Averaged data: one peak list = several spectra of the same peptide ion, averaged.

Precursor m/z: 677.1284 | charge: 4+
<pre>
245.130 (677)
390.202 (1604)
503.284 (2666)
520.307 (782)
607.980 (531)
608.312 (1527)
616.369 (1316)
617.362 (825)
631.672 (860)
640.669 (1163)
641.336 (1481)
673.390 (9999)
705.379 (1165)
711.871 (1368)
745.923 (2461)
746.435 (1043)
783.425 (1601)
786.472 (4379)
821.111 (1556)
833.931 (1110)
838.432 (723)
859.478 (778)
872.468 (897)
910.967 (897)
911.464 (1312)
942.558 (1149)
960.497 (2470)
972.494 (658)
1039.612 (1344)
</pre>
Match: MLIGQHVALHDPKPEPGVIGLINTR 0.90
Matched intensity: 85%
Cleavages seen: 11 of 24
Peak identities: [(390.20, "y3"), (503.28, "y4"), (616.37, "y5"), (673.39, "y6"), (786.47, "y7"), (942.56, "y9"), (1039.61, "y10"), (520.31, "y10++"), (745.92, "y14++"), (783.43, "y22+++"), (821.11, "y23+++"), (245.13, "b2"), (608.31, "b11++"), (833.93, "b15++"), (910.97, "b17++"), (960.50, "b18++"), (640.67, "b18+++"), (711.87, "b13-H2O++"), (617.36, "y5 13C"), (746.44, "y14++ 13C"), (911.46, "b17++ 13C")]

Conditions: Sample species: Zea mays. Fragmentation by CID.